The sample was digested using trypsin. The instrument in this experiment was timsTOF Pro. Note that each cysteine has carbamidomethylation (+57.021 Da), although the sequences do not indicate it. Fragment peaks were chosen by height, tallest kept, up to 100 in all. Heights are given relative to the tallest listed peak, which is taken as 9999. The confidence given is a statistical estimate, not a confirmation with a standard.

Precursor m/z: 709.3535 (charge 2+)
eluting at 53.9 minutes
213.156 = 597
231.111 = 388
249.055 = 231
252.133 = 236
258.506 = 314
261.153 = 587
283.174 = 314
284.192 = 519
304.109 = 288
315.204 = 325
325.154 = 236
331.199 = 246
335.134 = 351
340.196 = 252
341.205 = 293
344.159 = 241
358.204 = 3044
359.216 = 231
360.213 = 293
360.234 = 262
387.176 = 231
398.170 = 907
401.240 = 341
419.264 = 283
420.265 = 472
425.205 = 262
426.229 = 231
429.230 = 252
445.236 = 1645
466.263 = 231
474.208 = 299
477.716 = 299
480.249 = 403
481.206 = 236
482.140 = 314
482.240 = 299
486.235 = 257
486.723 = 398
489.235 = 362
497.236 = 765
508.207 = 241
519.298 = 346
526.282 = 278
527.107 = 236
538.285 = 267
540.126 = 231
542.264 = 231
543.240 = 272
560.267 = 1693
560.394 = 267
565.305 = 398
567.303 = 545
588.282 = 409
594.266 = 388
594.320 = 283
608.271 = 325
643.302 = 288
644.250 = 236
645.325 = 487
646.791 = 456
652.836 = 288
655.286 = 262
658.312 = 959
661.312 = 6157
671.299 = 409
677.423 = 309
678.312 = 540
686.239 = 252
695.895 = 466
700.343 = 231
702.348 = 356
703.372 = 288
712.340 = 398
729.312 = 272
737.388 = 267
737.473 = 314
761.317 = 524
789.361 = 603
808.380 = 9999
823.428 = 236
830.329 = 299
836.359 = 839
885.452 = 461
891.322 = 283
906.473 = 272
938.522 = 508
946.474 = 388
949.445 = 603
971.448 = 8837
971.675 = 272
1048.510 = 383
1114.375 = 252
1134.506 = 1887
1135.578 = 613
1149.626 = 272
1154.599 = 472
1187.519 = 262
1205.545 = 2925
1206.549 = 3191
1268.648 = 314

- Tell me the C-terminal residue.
  K (lysine).

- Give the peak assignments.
    261.153 y3+ +GGK
  358.204 y4+ +P
  445.236 y5+ +S
  560.267 y6+ +D
  661.312 y7+ +T
  808.380 y8+ +F
  971.448 y9+ +Y
  486.235 y9++
  1134.506 y10+ +Y
  1205.545 y11+ +A
  213.156 b2+ +LV
  284.192 b3+ +A
  340.196 y4-H2O+
  542.264 y6-H2O+
  543.240 y6-NH3+
  643.302 y7-H2O+
  477.716 y9-NH3++
  1187.519 y11-H2O+
  594.266 y11-H2O++
  700.343 p-H2O++
  398.170 int. AYY
  497.236 int. VAYY
  1206.549 y11+ isotope

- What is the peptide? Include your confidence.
  LVAYYFTDSPGGK
Assignment confidence: 99%

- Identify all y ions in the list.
  y3, y4, y5, y6, y7, y8, y9, y10 and y11.

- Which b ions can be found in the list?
  b2 and b3.